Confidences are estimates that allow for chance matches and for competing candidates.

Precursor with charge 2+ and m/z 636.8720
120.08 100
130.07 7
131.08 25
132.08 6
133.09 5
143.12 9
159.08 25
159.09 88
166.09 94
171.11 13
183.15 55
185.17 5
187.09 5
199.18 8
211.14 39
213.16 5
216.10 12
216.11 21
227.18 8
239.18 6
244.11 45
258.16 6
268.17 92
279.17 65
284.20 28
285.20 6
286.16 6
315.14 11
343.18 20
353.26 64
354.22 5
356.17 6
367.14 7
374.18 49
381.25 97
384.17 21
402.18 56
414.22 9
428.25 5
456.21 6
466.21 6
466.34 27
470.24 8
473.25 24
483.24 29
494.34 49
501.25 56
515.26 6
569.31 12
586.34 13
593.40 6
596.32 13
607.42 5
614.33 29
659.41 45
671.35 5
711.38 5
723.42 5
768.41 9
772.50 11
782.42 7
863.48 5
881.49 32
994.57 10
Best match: SAGWVIPIGLLF
How sure: 99%
Chemical formula: C64H97N13O14 | Precursor mass error: +1.3 ppm | Intensity explained: 85% | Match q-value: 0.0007 | Precursor neutral mass: 1271.729 Da | Peptide ends: one end was not made by the enzyme | Residues whose order the peaks leave open: S1-A2, I8-G9
Matched peaks:
166.09	y(1)
279.17	y(2)
659.41	y(6)
772.50	y(7)
159.08	b(2)
216.10	b(3)
402.18	b(4)
501.25	b(5)
614.33	b(6)
711.38	b(7)
881.49	b(9)
994.57	b(10)
384.17	b(4)-H2O
483.24	b(5)-H2O
596.32	b(6)-H2O
863.48	b(9)-H2O
131.08	a(2)
374.18	a(4)
473.25	a(5)
586.34	a(6)
143.12	internal IG-CO
171.11	internal IG
183.15	internal IP-CO
185.17	internal VI-CO
199.18	internal LL-CO
211.14	internal IP
213.16	internal VI
216.11	internal GW-CO
227.18	internal LL
244.11	internal GW
258.16	internal WV-CO
268.17	internal PIG
284.20	internal IGL
286.16	internal WV
343.18	internal GWV
381.25	internal IPIG
414.22	internal AGWV
494.34	internal PIGLL
120.08	F immonium
159.09	W immonium

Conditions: The sample: material: lung. The proteins were cleaved with trypsin. Fragmentation mode: HCD.